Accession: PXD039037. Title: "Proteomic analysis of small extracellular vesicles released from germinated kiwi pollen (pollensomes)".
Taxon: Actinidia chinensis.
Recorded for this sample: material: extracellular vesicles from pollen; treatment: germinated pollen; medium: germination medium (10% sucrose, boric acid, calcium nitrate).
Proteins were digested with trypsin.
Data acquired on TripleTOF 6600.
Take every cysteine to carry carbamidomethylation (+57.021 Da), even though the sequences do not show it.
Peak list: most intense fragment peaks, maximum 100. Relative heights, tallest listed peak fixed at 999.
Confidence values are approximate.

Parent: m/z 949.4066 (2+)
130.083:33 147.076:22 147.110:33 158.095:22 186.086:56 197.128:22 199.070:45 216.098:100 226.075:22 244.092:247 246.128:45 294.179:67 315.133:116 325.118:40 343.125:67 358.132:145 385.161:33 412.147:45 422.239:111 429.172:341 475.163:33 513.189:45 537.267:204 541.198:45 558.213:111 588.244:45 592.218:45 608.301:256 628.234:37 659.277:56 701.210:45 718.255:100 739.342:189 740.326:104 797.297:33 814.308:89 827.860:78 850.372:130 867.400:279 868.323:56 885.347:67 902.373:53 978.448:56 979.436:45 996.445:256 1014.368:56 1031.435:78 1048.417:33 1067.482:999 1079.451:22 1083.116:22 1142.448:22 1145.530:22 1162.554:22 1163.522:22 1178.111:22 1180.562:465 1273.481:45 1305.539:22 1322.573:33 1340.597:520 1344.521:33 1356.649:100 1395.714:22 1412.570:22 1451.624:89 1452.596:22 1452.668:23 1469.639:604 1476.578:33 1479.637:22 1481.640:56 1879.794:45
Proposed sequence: NENAECLAEQMADQFK (prob. 99%)
PTMs: only the fixed ones
Explained intensity: 78%
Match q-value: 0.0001
From protein: GPI-anchored protein (CEY00_Acc04276, A0A2R6RV19)
Position in protein: 52-67
Species: Actinidia chinensis
Assignments:
  147.110 y1
  186.086 internal NA
  216.098 a2
  244.092 b2
  294.179 y2
  358.132 b3
  412.147 b4-NH3
  422.239 y3
  429.172 b4
  475.163 internal NAEC
  537.267 y4
  558.213 b5
  608.301 y5
  701.210 b6-NH3
  739.342 y6
  814.308 b7-NH3
  827.860 y14^2+
  850.372 y7-NH3
  867.400 y7
  885.347 b8-NH3
  902.373 b8
  996.445 y8
  1014.368 b9-NH3
  1067.482 y9
  1142.448 b10-NH3
  1162.554 y10-H2O
  1163.522 y10-NH3
  1180.562 y10
  1273.481 b11-NH3
  1322.573 y11-H2O
  1340.597 y11
  1344.521 b12-NH3
  1451.624 y12-H2O
  1452.596 y12-NH3
  1469.639 y12
  1476.578 b13